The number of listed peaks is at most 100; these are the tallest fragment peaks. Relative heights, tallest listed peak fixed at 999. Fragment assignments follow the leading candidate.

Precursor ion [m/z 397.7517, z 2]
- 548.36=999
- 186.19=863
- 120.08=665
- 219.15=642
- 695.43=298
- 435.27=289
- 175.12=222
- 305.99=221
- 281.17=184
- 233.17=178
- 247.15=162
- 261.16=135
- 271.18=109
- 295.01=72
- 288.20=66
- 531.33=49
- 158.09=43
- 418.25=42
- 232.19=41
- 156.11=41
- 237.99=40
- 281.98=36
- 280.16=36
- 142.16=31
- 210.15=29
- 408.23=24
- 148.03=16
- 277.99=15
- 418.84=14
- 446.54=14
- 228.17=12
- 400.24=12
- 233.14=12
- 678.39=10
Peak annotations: [(175.12, "y1 +R"), (288.20, "y2 +I"), (435.27, "y3 +F"), (548.36, "y4 +L"), (695.43, "y5 +F"), (247.15, "b2 +VF"), (158.09, "y1-NH3"), (271.18, "y2-NH3"), (418.25, "y3-NH3"), (531.33, "y4-NH3"), (219.15, "a2"), (233.17, "FL-CO internal"), (261.16, "FL internal"), (408.23, "FLF internal"), (120.08, "imm. F")]
Best hit: VFLFIR
Confidence: high
Elemental formula: C41H63N9O7 | Matched intensity: 70% | Cleavages seen: 5 of 5 | Order not shown by the fragments: none

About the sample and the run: This one is from Homo sapiens. The peptides result from digestion with trypsin. Precursor fragmentation: HCD.